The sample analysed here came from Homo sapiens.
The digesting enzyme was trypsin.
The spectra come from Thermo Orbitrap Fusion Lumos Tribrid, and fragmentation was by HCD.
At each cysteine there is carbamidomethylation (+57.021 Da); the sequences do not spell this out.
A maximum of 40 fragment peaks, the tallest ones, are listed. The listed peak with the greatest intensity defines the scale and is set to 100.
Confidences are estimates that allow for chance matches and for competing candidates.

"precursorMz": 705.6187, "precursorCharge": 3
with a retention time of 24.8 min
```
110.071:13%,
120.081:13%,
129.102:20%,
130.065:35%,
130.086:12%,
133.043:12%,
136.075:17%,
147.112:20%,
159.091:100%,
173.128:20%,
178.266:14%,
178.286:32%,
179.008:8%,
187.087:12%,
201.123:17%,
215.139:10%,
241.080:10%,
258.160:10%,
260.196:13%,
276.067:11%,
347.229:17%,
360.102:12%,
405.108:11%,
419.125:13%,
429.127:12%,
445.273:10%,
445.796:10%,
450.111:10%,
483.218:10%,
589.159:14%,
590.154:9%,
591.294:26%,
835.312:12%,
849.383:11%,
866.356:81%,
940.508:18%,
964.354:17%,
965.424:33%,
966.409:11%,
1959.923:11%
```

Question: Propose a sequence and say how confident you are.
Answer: VTGQCCEEWVCDEDSIK
How sure: 99%
Other candidates: nothing close

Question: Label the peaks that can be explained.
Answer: {"W immonium": 159.091, "y(7)": 866.356, "y(8)": 965.424, "y(5)": 591.294, "a(2)": 173.128, "y(1)-H2O": 129.102, "y(1)": 147.112, "b(8)": 964.354, "b(2)": 201.123, "y(3)": 347.229, "y(2)": 260.196, "int(CEE)": 419.125, "y(1)-NH3": 130.086, "int(DED)": 360.102, "C(cam) immonium": 133.043, "b(7)": 835.312, "int(CD)": 276.067, "int(CDE)": 405.108, "int(CCE)": 450.111, "y(8)²⁺": 483.218}

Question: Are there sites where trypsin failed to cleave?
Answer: There are none.

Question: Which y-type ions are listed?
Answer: y1, y2, y3, y5, y7 and y8.

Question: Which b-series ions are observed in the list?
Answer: b2, b7 and b8.